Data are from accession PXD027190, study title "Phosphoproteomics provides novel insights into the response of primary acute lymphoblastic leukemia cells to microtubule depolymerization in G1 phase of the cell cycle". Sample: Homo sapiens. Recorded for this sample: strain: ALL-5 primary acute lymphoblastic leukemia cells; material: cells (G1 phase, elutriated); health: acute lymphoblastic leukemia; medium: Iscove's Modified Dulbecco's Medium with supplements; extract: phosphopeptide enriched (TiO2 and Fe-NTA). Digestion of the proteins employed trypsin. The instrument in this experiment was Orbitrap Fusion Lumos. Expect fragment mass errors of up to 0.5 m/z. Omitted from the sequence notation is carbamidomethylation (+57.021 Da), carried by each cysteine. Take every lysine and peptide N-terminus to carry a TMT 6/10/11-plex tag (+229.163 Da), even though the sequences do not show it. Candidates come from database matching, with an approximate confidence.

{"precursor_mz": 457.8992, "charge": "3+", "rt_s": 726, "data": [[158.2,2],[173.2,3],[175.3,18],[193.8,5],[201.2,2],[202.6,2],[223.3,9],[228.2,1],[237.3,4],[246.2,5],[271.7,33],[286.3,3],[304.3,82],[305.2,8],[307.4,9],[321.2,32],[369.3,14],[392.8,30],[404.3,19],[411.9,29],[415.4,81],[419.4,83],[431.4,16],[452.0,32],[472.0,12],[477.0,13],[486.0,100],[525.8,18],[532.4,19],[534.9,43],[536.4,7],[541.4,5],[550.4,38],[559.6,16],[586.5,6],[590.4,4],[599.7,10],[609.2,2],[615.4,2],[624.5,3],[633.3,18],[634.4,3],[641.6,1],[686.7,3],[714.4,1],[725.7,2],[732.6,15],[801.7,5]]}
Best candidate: RS[+79.9663]SVTVEER
Match confidence: fairly high
Alternative assignments: LSLSRS[+79.9663]DER - very low
Different peptides fit this precursor.
Calculated monoisotopic mass: 1370.6758 Da
Precursor error: -0.0 ppm
Share of listed intensity explained: 56%
Bonds covered: 6 of 8
Precursor neutral mass: 1370.676 Da
Order not fixed by the main ion series: S2-S3, V6-E7
Marked peaks under the best match: 175.3 -> y1, 304.3 -> y2, 532.4 -> y4, 633.3 -> y5, 732.6 -> y6, 193.8 -> b1^2+, 534.9 -> b7^2+, 599.7 -> b8^2+, 158.2 -> y1-17, 286.3 -> y2-18, 536.4 -> b2-17, 271.7 -> b3-98^2+, 641.6 -> b4-98, 411.9 -> b5-18^2+, 486.0 -> b7-98^2+, 525.8 -> b7-18^2+, 550.4 -> b8-98^2+, 590.4 -> b8-18^2+, 452.0 -> prec-18^3+, 634.4 -> y5 isotope